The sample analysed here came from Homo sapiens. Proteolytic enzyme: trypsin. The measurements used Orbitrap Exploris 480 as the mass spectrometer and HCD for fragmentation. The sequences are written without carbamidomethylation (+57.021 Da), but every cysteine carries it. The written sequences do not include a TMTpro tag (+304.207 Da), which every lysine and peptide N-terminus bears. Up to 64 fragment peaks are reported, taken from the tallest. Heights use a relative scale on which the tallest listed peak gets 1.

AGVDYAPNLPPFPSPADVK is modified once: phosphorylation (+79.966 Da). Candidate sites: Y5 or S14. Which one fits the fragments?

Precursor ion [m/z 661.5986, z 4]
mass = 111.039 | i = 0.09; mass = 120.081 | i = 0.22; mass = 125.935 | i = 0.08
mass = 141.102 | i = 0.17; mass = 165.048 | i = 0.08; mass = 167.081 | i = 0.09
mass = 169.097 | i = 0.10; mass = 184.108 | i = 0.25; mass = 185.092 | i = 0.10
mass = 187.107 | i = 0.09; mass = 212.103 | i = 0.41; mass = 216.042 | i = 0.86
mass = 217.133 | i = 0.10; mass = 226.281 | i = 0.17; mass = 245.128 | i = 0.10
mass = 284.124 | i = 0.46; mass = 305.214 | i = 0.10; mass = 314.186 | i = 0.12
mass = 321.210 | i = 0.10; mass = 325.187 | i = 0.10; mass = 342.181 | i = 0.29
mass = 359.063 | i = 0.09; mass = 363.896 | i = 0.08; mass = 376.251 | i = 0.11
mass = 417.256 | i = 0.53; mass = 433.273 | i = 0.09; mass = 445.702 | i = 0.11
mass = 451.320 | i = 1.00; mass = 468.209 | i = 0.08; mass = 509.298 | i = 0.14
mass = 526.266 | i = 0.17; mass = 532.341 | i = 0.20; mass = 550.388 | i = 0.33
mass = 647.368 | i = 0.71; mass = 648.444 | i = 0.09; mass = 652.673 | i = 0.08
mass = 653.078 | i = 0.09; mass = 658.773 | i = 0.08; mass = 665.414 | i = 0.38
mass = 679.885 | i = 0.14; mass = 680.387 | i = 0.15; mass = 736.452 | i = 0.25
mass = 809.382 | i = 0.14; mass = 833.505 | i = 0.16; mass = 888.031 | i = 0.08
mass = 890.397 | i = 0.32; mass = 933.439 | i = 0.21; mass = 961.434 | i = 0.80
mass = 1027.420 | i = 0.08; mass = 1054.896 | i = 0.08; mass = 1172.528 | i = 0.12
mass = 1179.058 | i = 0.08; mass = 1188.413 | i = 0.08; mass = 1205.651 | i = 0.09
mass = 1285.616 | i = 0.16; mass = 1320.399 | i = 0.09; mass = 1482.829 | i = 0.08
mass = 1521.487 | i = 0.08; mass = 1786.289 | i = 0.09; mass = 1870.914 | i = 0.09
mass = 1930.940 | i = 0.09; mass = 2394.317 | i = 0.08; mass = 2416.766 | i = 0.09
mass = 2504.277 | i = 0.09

Putting the modification on Y5 matches b5 at 890.397, b6 at 961.434 and b9 at 1285.616; putting it on S14 does not. The position is Y5, as in AGVDY[+79.9663]APNLPPFPSPADVK.

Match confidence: very strong
Marked peaks:
120.081 → imm. F
141.102 → internal-AP-CO
167.081 → internal-PS-H2O
169.097 → internal-AP
184.108 → internal-PN-CO
185.092 → internal-PS
212.103 → internal-PN
216.042 → imm. Y(ph)
217.133 → internal-PF-CO
245.128 → internal-PF
284.124 → internal-PAD
305.214 → cleaved tag
325.187 → internal-PNL
342.181 → internal-PPF
359.063 → internal-DY[+79.9663]
376.251 → b1
417.256 → y5^2+
433.273 → b2
451.320 → y1
468.209 → internal-PSPAD
509.298 → y7^2+
526.266 → internal-PPFPS
532.341 → b3
550.388 → y2
647.368 → b4
665.414 → y3
679.885 → y10^2+
680.387 → y10^2+ 13C
736.452 → y4
833.505 → y5
890.397 → b5
933.439 → a6
961.434 → b6
1172.528 → b8
1285.616 → b9